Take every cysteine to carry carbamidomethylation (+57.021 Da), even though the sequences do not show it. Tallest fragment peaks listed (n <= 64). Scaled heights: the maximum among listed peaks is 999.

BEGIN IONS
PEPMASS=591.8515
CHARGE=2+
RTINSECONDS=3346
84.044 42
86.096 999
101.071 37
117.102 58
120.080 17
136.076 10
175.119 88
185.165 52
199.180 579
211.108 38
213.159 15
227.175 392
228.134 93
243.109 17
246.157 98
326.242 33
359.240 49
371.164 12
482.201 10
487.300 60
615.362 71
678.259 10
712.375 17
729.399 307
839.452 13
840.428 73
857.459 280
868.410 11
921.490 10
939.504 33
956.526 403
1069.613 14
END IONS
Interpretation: IIVQNQQIAR
Probability correct: 0.99
Molecular formula: C51H91N17O15; Error: +0.3 ppm; Explained intensity: 95%; Backbone bonds with an ion: 9 of 9; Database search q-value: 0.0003; From protein: Bifunctional protein HldE (rfaE1, A0A438ZMH6); Species: Helicobacter pylori
Peaks accounted for:
y1: 175.119
y2: 246.157
y3: 359.240
y4: 487.300
y5: 615.362
y6: 729.399
y7: 857.459
y8: 956.526
y9: 1069.613
b2: 227.175
b3: 326.242
y6-NH3: 712.375
y7-NH3: 840.428
y8-NH3: 939.504
a2: 199.180
int. IV-CO: 185.165
int. IV: 213.159
int. VQ: 228.134
int. QN: 243.109
int. QNQ: 371.164
immonium Q-NH3: 84.044
immonium L/I: 86.096
immonium Q: 101.071

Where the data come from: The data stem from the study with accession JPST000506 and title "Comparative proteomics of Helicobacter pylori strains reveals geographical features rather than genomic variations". The sample: organism: Helicobacter pylori. The peptides result from digestion with trypsin.